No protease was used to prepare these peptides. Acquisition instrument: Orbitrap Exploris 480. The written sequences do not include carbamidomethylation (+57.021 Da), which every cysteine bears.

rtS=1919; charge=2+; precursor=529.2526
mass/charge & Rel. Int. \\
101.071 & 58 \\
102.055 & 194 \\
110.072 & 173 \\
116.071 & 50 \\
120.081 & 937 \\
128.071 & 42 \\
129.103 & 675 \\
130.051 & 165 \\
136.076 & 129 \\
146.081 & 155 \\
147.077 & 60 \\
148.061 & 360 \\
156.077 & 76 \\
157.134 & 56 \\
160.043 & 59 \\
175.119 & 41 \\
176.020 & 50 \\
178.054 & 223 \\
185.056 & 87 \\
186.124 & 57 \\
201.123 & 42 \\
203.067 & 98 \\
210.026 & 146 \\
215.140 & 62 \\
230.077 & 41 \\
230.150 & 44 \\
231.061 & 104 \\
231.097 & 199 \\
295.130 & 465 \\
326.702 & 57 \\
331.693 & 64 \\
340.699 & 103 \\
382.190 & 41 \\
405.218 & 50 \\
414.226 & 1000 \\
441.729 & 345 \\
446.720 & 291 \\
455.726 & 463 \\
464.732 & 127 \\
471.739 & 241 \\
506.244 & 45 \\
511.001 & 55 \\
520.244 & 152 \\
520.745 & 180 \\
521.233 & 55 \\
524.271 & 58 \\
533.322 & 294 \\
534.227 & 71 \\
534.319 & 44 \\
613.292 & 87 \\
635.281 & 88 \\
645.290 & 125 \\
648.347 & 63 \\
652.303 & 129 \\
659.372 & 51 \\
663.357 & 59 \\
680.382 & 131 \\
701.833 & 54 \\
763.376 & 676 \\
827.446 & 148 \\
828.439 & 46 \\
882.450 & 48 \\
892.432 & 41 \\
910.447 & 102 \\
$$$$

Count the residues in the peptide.
Length: 8 residues.

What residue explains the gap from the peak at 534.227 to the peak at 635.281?
Measured gap 101.054 versus residue mass 101.048: a match to threonine (T).

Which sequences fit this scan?
DDFRTKFE [99%]

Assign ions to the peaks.
102.055 [Imm-E] | 120.081 [Imm-F] | 130.051 [y1-H2O] | 148.061 [y1] | 203.067 [a2] | 230.150 [TK internal] | 231.061 [b2] | 295.130 [y2] | 382.190 [b6++] | 405.218 [y3-H2O] | 414.226 [y6++] | 446.720 [b7-H2O++] | 455.726 [b7++] | 471.739 [y7++] | 520.244 [precursor-H2O++] | 520.745 [precursor-NH3++] | 524.271 [y4] | 533.322 [FRTK internal] | 534.227 [b4] | 635.281 [b5] | 680.382 [y5] | 763.376 [b6] | 827.446 [y6] | 882.450 [a7] | 892.432 [b7-H2O] | 910.447 [b7]

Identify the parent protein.
Keratin, type I cytoskeletal 17 (KRT17, Q04695), residues 167 to 174 (other genes whose proteins hold it: 1).